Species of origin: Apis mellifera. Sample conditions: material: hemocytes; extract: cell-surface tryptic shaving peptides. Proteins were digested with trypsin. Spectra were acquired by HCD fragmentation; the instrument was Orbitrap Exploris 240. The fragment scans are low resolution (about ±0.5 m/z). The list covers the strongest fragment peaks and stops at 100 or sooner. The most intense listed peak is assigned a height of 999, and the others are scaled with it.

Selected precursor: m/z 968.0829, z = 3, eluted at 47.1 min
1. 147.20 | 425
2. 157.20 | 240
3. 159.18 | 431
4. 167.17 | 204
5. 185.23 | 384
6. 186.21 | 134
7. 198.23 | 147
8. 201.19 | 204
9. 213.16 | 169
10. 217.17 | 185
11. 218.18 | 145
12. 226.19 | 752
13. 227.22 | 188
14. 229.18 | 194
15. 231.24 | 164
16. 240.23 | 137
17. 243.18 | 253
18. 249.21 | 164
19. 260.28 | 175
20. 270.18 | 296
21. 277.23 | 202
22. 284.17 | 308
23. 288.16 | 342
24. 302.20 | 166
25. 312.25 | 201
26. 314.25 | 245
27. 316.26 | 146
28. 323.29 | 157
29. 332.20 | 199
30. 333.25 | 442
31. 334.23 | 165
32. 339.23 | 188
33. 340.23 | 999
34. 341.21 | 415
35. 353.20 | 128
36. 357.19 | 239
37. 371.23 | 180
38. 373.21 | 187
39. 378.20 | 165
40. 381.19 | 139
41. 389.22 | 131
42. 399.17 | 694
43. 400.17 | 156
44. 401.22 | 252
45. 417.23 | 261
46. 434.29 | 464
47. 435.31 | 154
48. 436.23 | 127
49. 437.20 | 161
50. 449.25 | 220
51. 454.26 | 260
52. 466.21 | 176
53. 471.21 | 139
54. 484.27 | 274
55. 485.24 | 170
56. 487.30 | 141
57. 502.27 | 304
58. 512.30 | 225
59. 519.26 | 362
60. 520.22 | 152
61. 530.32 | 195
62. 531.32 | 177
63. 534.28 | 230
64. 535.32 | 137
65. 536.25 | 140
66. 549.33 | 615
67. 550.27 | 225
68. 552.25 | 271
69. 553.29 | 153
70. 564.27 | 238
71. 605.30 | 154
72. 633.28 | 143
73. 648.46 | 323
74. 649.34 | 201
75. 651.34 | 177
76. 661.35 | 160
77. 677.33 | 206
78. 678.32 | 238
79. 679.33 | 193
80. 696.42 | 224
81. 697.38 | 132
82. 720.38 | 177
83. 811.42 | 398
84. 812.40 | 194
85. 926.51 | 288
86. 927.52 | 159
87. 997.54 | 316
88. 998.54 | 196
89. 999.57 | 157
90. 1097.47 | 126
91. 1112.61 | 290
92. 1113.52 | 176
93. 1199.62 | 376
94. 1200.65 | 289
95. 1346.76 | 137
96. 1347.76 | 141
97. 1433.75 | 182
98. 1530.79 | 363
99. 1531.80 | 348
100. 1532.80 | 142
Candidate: EGDDLFPQNPDGSPSFSDADYVDTWK
Certainty: firm
Modifications: none | Calculated mass: 2901.2253 Da | Explained intensity: 40% | Source protein: Aldose reductase (551968, A0A7M7RB96) | Protein's organism: Apis mellifera | Measured neutral mass: 2901.227 Da
What each peak is:
* 147.20 = y1
* 333.25 = y2
* 167.17 = y2++
* 434.29 = y3
* 549.33 = y4
* 648.46 = y5
* 811.42 = y6
* 926.51 = y7
* 997.54 = y8
* 1112.61 = y9
* 1199.62 = y10
* 1346.76 = y11
* 1433.75 = y12
* 1530.79 = y13
* 302.20 = b3
* 417.23 = b4
* 530.32 = b5
* 677.33 = b6
* 316.26 = y2-NH3
* 284.17 = b3-H2O
* 399.17 = b4-H2O
* 512.30 = b5-H2O
* 389.22 = a4
* 502.27 = a5
* 159.18 = Imm-W
* 400.17 = b4-H2O isotope
* 435.31 = y3 isotope
* 550.27 = y4 isotope
* 812.40 = y6 isotope
* 927.52 = y7 isotope
* 1200.65 = y10 isotope
* 1347.76 = y11 isotope
* 1531.80 = y13 isotope